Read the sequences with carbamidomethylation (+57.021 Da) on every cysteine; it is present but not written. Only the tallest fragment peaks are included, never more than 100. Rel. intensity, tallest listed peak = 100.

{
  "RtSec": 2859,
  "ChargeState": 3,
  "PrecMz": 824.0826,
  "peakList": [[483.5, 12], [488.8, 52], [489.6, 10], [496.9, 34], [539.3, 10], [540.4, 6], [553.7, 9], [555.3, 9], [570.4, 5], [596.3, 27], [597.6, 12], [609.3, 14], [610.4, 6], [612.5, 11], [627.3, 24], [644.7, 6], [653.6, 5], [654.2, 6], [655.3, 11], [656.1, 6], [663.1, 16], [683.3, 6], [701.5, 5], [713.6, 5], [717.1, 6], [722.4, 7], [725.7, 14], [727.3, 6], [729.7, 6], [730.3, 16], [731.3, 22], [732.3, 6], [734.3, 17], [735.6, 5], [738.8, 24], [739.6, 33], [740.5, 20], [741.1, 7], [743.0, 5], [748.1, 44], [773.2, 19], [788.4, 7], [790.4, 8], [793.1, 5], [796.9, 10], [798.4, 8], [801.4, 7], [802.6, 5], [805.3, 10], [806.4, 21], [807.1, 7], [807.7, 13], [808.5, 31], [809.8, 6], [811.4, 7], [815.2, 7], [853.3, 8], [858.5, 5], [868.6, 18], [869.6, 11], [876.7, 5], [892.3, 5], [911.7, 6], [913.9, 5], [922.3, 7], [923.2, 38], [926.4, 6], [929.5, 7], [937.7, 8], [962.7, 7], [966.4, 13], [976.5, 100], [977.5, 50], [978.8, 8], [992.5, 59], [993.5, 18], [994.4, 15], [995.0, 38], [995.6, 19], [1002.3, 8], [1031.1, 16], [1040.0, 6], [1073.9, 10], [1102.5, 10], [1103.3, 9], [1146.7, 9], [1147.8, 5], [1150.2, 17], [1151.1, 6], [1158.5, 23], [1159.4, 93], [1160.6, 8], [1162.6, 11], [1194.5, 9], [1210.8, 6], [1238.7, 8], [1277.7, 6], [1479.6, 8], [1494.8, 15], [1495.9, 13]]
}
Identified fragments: 488.8 -> y(10)^2+ | 539.3 -> y(5) | 596.3 -> y(6) | 609.3 -> b(8)-H2O or y(19)-H2O^3+ | 627.3 -> b(8) | 663.1 -> b(15)^2+ | 722.4 -> b(9)-H2O | 748.1 -> b(17)^2+ | 788.4 -> y(8)-H2O | 805.3 -> y(26)^3+ | 806.4 -> y(8) | 966.4 -> b(22)^2+ or y(20)^2+ | 976.5 -> y(10) | 977.5 -> y(10) M+1 | 1073.9 -> y(23)^2+ | 1102.5 -> y(24)^2+ | 1146.7 -> y(12) | 1147.8 -> y(12) M+1 | 1158.5 -> y(25)^2+ | 1494.8 -> b(17) | 1495.9 -> b(17) M+1
Candidate: GPP[Oxidation]GSAGSP[Oxidation]GKDGLNGLP[Oxidation]GPIGPP[Oxidation]GPR [65%]
Neutral mass: 2469.226 Da

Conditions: Sample source (organism): Mus musculus. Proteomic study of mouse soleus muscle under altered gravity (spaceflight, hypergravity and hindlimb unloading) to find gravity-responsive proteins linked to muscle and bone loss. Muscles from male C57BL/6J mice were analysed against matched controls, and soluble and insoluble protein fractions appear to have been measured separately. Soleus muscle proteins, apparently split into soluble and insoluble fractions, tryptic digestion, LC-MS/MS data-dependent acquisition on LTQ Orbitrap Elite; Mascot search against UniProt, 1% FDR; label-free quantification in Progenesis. Conditions of this sample: strain: C57BL/6J; material: soleus muscle; treatment: hypergravity. Protease used: trypsin. Instrument of acquisition: LTQ Orbitrap Elite. The fragment scans are low resolution (about ±0.5 m/z).